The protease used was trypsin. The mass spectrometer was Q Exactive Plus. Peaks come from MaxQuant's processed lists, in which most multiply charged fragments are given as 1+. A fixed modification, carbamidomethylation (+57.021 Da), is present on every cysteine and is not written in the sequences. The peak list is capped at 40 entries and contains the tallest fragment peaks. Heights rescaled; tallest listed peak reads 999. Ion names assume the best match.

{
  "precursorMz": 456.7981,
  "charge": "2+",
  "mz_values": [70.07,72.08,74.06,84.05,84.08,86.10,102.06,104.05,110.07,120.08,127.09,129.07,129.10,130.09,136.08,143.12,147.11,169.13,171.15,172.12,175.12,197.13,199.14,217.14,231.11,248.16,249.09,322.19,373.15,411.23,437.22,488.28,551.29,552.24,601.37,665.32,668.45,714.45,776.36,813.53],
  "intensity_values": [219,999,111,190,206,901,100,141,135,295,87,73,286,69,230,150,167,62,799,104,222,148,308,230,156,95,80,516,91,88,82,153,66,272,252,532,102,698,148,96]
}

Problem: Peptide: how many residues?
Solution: 9 amino acid residues.

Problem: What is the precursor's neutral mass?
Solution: With 1.00728 as the proton mass, (m/z − 1.00728) × 2 = 911.582 Da.

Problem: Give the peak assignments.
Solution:
y1 +K: 147.11
y5: 488.28
y6 +L: 601.37
y7 +L: 714.45
y8 +V: 813.53
b2 +VV: 199.14
y1-H2O: 129.10
y1-NH3: 130.09
a2: 171.15
AG internal: 129.07
imm V: 72.08
imm K-NH3: 84.08
imm L/I: 86.10

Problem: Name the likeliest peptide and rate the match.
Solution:
1. VVLLNAGVK | 99%

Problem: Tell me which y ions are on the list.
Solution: y1, y5, y6, y7 and y8.

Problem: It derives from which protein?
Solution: DNA 3'-5' helicase (WP5S18C02_17390, A0A6S5JKS9), residues 20 to 28; the same sequence is also encoded elsewhere (other genes: 7).

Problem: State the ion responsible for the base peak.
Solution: The peak at m/z 72.08 comes from imm V, that is, the immonium ion of valine.